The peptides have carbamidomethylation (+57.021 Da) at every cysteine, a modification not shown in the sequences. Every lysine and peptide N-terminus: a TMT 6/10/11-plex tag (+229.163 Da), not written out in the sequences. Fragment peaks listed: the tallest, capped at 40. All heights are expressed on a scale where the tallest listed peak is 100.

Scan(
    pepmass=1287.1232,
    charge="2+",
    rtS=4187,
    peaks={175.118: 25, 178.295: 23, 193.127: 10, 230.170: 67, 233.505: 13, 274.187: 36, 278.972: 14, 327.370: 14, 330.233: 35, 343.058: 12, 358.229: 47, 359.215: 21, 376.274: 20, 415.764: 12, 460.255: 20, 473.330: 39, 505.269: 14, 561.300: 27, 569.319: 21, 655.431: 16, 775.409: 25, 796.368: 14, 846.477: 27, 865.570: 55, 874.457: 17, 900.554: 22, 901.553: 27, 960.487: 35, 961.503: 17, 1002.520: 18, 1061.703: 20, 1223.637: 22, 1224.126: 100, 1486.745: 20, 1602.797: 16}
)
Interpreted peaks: 175.118 (y1+ +R); 274.187 (y2+ +V); 460.255 (y4+ +GE); 561.300 (y5+ +T); 900.554 (y8+ +LLL); 358.229 (b1+ +Q); 505.269 (b2+ +M[+15.9949]); 330.233 (a1+); 230.170 (intact tag)
Candidate: QM[+15.9949]QYLDSM[+15.9949]NGEDLLLTGEVR, 90%
Modifications: oxidation on M2 and oxidation on M8
Formula: C105[13C]4H178N27[15N]O39S2
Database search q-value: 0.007
Protein's organism: Mus musculus

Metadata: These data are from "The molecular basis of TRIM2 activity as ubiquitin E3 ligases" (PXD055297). Species listed for the study: Homo sapiens and Mus musculus. Recorded for this sample: method: TMT isobaric labelling, high pH reversed-phase fractionation, nanoLC-MS/MS DDA; fraction: fraction 10. Proteins were cut into peptides with trypsin. Which fragmentation method? HCD.